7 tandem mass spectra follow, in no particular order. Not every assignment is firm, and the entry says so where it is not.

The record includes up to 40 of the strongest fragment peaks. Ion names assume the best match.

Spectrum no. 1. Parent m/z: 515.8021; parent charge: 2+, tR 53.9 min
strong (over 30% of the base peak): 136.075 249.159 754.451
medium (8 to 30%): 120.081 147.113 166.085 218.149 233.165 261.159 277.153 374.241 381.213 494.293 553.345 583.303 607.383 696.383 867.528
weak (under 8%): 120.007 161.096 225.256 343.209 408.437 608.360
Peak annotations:
120.081	F immonium
136.075	Y immonium
147.113	y1
218.149	y2
233.165	int(IF-CO)
249.159	a2
261.159	int(IF)
277.153	b2
374.241	int(IFL)
381.213	y3
494.293	y4
607.383	y5
754.451	y6
867.528	y7
ID: YIFLLYAK - confident, 99%
Mods: none
Formula: C54H79N9O11
Share of listed intensity explained: 83%
Cleavages seen: 7 of 7
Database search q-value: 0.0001

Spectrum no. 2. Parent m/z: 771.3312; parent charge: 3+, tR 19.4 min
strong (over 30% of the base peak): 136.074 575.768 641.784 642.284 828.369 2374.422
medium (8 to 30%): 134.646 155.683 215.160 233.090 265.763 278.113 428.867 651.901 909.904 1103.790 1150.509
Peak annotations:
136.074	Y immonium
278.113	b2
641.784	y10^2+
642.284	y10^2+ isotope
828.369	y14^2+
909.904	y15^2+
ID: YNTDYSNTAPNEKEM(+15.99)EAYR - tentative, 60%

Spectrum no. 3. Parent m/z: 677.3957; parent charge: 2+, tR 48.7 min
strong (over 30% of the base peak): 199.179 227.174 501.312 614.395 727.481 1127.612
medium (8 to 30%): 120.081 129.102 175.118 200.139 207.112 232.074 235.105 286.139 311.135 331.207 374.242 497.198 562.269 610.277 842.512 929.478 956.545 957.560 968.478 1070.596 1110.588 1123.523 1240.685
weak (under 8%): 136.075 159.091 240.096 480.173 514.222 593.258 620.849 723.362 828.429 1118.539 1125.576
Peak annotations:
175.118	y1
199.179	a2
227.174	b2
331.207	y3
501.312	y5
610.277	b6-NH3
614.395	y6
620.849	y12^2+
723.362	b7-NH3
727.481	y7
842.512	y8
956.545	y9
1070.596	y10
1110.588	y11-NH3
1127.612	y11
1240.685	y12
ID: LLGNNDIIGLGVR - confident, 99%
Mods: none
Formula: C59H104N18O18
Share of listed intensity explained: 67%
Cleavages seen: 10 of 12
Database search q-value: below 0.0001

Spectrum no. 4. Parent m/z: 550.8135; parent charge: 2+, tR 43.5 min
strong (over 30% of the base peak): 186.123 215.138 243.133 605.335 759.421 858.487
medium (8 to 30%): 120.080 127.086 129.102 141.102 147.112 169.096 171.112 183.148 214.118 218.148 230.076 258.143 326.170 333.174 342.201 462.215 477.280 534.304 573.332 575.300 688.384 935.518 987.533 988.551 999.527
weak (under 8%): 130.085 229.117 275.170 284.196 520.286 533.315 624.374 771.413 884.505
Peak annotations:
129.102	y1-H2O
130.085	y1-NH3
147.112	y1
171.112	int(VA)
215.138	a2
218.148	y2
229.117	int(EV)
243.133	b2
284.196	int(VAL)
333.174	y3
342.201	b3
462.215	y4
575.300	y5
688.384	y6
759.421	y7
858.487	y8
987.533	y9
ID: LEVALLEDAK - confident, 99%
Mods: none
Formula: C49H85N11O17
Share of listed intensity explained: 60%
Cleavages seen: 9 of 9
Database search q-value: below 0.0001

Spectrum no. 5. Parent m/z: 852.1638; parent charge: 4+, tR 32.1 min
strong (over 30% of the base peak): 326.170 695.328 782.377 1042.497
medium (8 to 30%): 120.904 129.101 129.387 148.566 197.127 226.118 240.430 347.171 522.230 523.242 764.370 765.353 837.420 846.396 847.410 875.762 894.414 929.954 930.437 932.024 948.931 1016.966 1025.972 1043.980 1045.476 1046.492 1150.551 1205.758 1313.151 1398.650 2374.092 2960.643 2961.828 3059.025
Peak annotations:
129.101	y1-H2O
197.127	int(PV)
226.118	int(QP)
326.170	int(PVE)
522.230	b6-NH3
523.242	y8^2+
695.328	y18^3+
764.370	b9-H2O
765.353	b9-NH3
782.377	b9
894.414	y15^2+
1042.497	y18^2+
1045.476	y8
1398.650	y11
ID: QNGPAATAAPVESQPQASSSKPQQPEEWEEVK - tentative, 60%

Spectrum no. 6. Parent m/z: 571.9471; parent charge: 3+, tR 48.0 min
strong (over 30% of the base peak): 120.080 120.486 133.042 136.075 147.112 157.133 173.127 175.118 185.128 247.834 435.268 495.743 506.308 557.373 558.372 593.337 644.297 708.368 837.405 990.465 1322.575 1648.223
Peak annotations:
120.080	F immonium
133.042	C(cam) immonium
136.075	Y immonium
157.133	a2
175.118	y1
185.128	b2
435.268	y3
506.308	y4
593.337	y5
708.368	y6
837.405	y7
ID: ALAQGLYC(+57.02)EDSALFR - confident, 99%
Mods: carbamidomethylation on C8
Formula: C75H116N20O24S
Share of listed intensity explained: 60%
Cleavages seen: 7 of 14
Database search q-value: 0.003

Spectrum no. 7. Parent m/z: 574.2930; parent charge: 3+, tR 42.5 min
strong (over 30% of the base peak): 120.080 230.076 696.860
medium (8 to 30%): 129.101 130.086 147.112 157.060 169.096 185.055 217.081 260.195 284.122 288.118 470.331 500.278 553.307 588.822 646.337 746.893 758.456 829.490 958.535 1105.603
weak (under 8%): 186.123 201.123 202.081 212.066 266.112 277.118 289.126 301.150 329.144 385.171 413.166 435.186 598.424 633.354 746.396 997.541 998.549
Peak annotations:
120.080	F immonium
129.101	y1-H2O
130.086	y1-NH3
147.112	y1
201.123	int(VT)
202.081	a2
212.066	b2-H2O
217.081	int(TD)
230.076	b2
260.195	y2
277.118	int(FE)
288.118	int(TDA)
301.150	a3
329.144	b3
413.166	b4-NH3
435.186	int(TDAF)
470.331	y4
553.307	y9^2+
588.822	y10^2+
598.424	y5
646.337	y11^2+
696.860	y12^2+
746.396	y13^2+
746.893	y13^2+ isotope
758.456	y6
829.490	y7
958.535	y8
1105.603	y9
ID: DNVTDAFEAC(+57.02)KPLLK - confident, 99%
Mods: carbamidomethylation on C10
Formula: C75H121N19O25S
Share of listed intensity explained: 80%
Cleavages seen: 12 of 14
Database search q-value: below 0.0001

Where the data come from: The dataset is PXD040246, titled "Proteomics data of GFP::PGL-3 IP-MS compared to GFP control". The sample was taken from Caenorhabditis elegans. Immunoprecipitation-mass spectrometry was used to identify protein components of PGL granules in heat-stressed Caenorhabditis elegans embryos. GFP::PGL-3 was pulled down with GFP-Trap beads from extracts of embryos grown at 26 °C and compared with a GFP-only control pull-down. Recorded for this sample: material: embryos; treatment: heat stress (26 °C); extract: GFP-Trap immunoprecipitation. The proteins were cleaved with trypsin. Instrument used: Orbitrap Exploris 480. Fragmentation used: HCD.